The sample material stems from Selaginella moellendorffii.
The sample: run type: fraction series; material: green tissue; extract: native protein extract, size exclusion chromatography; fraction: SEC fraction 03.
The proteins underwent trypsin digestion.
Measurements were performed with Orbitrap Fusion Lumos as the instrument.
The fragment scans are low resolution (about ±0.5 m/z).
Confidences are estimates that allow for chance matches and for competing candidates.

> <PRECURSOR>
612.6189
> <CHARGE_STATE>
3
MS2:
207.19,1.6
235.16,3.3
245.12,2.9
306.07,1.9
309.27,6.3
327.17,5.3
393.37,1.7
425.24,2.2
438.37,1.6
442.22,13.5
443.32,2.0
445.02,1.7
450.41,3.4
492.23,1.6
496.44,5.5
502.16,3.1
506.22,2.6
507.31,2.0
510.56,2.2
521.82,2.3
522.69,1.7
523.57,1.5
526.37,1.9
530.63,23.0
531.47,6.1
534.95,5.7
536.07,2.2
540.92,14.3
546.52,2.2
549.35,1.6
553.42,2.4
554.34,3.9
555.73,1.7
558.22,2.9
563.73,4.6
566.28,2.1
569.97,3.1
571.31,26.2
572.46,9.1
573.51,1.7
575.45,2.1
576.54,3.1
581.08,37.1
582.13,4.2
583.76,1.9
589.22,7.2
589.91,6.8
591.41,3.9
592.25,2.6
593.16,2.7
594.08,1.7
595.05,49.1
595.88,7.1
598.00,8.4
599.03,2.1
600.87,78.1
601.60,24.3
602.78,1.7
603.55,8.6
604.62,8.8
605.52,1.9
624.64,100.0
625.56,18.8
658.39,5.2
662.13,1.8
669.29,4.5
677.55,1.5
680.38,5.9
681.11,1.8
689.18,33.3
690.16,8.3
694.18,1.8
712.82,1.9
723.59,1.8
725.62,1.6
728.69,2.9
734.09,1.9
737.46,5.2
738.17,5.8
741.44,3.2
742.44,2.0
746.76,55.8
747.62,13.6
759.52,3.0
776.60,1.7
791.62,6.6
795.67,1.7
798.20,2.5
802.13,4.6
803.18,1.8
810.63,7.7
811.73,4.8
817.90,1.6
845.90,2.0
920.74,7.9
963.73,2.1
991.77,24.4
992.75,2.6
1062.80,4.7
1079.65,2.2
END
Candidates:
1. ESQDESTGNSLLHGFSK (99%)
Modifications: none; Molecular formula: C76H118N22O31; Calculated mass: 1834.8333 Da; Mass error: +0.8 ppm; Matched intensity: 41%; Bond coverage: 6 of 16; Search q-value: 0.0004; Observed mass: 1834.835 Da; Order taken from the database: E1-S2, G8-K17
Fragment annotation: 327.17 is b3-H2O | 442.22 is b4-H2O | 443.32 is b4-H2O isotope | 530.63 is y10++ | 540.92 is y15+++ | 571.31 is b5-H2O | 572.46 is b5-H2O isotope | 581.08 is y11++ | 589.22 is b5 | 624.64 is y12++ | 689.18 is y13++ | 746.76 is y14++ | 810.63 is y15++